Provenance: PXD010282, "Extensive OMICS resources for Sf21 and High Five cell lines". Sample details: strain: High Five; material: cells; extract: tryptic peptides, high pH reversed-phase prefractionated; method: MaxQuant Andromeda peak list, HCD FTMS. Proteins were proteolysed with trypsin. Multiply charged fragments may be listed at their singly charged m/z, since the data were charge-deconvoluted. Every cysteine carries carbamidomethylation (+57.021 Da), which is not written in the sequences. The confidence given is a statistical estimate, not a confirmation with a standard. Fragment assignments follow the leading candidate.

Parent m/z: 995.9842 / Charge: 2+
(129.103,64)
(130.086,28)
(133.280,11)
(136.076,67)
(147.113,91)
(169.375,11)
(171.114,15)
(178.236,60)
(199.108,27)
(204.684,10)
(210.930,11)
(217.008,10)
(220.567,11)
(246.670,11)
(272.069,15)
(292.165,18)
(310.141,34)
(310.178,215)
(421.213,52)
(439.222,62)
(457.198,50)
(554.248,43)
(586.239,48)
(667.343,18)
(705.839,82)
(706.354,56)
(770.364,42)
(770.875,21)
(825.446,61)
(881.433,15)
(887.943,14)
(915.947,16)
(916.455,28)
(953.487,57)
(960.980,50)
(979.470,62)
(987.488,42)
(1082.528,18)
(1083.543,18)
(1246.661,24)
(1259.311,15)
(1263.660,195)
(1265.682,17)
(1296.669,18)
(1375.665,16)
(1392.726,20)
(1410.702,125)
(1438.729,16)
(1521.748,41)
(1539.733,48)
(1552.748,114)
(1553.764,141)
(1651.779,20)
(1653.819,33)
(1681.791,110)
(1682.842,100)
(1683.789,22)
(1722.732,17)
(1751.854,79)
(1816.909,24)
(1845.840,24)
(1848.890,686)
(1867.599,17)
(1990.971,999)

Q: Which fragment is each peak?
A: 129.10 -> y_1-H2O | 130.09 -> y_1-NH3 | 136.08 -> Imm-Y | 147.11 -> y_1 | 171.11 -> internal PT-CO | 199.11 -> internal PT | 292.17 -> y_2-H2O | 310.18 -> y_2 | 421.21 -> y_3-H2O | 439.22 -> y_3 | 457.20 -> internal PTEE | 554.25 -> y_4 | 586.24 -> internal PTEEE | 667.34 -> y_5 | 915.95 -> y_15-H2O++ | 916.46 -> y_15-H2O++ isotope | 987.49 -> parent-NH3++ | 1263.66 -> y_10 | 1375.67 -> y_11-NH3 | 1392.73 -> y_11 | 1521.75 -> y_12 | 1552.75 -> b_14 | 1681.79 -> b_15 | 1751.85 -> y_14 | 1848.89 -> y_15 | 1990.97 -> parent

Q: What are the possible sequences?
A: AAPTEEEPRELTLDEYK (99%)

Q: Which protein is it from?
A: Plasminogen activator inhibitor 1 RNA-binding protein (LOC118266810, A0A2H1WD76, Spodoptera frugiperda), residues 245 to 261 (not unique: other genes encoding it, 1).